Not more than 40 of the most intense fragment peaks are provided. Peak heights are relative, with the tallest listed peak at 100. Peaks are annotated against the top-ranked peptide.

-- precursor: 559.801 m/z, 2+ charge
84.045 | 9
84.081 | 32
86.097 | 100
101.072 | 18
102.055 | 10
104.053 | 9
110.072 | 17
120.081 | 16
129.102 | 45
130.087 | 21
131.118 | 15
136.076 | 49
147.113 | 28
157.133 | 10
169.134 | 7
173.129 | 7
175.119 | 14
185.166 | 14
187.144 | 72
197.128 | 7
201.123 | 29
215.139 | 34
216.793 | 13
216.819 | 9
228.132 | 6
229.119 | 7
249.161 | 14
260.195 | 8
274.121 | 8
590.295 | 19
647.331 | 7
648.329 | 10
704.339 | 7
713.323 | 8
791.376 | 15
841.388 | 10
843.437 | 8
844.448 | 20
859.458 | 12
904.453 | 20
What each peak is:
ion	m/z
imm. K-NH3	84.081
imm. L/I	86.097
imm. M	104.053
y_1-H2O	129.102
y_1-NH3	130.087
y_1	147.113
int. LS-CO	173.129
a_2	187.144
b_2-H2O	197.128
int. LS	201.123
b_2	215.139
y_5	590.295
y_6	704.339
y_7	791.376
y_8	904.453
What it could be:
1. TLLSNPMTNK (prob. 0.90)
Elemental formula: C47H83N13O16S | Calculated monoisotopic mass: 1117.5801 Da | Explained intensity: 58% | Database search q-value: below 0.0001 | Measured neutral mass: 1117.587 Da | Residues whose order the peaks leave open: T1-L2, P6-N9

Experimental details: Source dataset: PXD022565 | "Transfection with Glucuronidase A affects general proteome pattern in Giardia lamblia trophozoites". Source species: Giardia duodenalis assemblage B. Conditions of this sample: strain: WBC6; material: trophozoites; genotype: wild type (untransfected); medium: modified TYI-S-33. The peptides result from digestion with trypsin. Recorded with HCD fragmentation (instrument: Q Exactive HF).